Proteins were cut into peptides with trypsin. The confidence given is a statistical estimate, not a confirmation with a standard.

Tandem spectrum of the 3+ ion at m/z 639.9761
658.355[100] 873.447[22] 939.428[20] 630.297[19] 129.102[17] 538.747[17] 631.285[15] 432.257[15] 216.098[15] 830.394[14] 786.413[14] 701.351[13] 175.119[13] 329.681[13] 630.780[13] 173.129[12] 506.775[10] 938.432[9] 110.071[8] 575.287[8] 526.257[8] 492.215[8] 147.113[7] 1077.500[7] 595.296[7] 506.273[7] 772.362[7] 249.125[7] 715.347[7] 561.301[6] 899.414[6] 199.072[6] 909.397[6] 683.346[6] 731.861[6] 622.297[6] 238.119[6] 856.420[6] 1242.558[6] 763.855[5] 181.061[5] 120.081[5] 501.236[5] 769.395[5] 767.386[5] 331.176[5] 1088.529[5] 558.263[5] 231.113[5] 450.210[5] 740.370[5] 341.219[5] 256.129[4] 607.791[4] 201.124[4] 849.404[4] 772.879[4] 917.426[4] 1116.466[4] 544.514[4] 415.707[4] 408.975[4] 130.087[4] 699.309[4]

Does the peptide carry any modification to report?
No modification to report.

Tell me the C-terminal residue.
It is arginine (R).

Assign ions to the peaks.
ion	m/z
a2	173.129
y1	175.119
b2	201.124
internal-SQ	216.098
y6 2+	329.681
y4	432.257
b9-H2O 2+	450.210
y5	561.301
y6	658.355
b7-H2O	683.346
b7	701.351
y7-NH3	769.395
y7	786.413
b8	830.394
y8-NH3	856.420
y8	873.447
b9-H2O	899.414
b9	917.426
y10	1088.529
b12-H2O	1242.558

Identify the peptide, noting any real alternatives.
{"SLKDDAAESQSQPETGVR": "near certain"}